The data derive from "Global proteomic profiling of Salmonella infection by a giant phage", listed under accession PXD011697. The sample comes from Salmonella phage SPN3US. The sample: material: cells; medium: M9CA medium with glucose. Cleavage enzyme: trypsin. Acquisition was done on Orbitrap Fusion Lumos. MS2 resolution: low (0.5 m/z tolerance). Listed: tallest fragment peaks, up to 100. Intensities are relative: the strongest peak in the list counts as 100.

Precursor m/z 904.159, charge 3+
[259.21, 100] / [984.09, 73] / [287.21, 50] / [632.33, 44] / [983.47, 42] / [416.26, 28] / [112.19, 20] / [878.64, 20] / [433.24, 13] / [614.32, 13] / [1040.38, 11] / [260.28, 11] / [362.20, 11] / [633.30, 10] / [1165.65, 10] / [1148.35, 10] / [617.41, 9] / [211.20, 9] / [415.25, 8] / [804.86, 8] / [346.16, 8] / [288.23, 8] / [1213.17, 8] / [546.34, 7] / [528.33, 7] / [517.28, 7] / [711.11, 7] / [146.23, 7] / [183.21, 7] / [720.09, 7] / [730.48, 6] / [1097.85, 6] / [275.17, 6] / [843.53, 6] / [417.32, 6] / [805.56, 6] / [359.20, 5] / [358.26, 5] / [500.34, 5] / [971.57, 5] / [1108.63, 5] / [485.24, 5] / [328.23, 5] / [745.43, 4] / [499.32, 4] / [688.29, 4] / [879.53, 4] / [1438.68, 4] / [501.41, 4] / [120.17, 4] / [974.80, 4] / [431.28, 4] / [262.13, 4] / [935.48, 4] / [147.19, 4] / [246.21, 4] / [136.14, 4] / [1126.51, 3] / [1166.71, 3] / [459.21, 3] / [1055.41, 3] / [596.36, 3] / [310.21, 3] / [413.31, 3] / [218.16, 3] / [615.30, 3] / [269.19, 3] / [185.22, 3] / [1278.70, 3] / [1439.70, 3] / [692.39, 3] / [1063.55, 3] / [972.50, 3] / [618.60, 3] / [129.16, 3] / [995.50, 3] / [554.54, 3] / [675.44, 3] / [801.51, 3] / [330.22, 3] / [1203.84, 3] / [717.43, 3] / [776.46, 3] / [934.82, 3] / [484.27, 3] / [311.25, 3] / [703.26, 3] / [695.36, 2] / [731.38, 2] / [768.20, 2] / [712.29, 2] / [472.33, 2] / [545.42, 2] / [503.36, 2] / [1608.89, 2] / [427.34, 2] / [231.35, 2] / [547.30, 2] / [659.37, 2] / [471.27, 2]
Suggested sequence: [Delta:H(2)C(2)]-FLETDIPLFGIC[Carbamidomethyl]LGHQLLALASGAK
Probability: 90%
Observed mass: 2709.455 Da
Annotated peaks:
ion	m/z
a2	259.21
b2	287.21
b5	632.33
y19²⁺	983.47
b3	416.26
y17²⁺	878.64
y5	433.24
b5-H2O	614.32
y20²⁺	1040.38
y4	362.20
b5 M+1	633.30
y12	1165.65
y22²⁺	1148.35
y7	617.41
y5-H2O	415.25
y16²⁺	804.86
y6	546.34
y6-H2O	528.33
b4	517.28
y14²⁺	720.09
y8	730.48
y3	275.17
y9	843.53
b3 M+1	417.32
y10	971.57
y11	1108.63
b6	745.43
b4-H2O	499.32
F immonium	120.17
y12 M+1	1166.71
y2	218.16
b5-H2O M+1	615.30
b2-H2O	269.19
y13	1278.70
y10 M+1	972.50
y7 M+1	618.60
y1-H2O	129.16
y15²⁺	776.46
y8 M+1	731.38
y16	1608.89
y6 M+1	547.30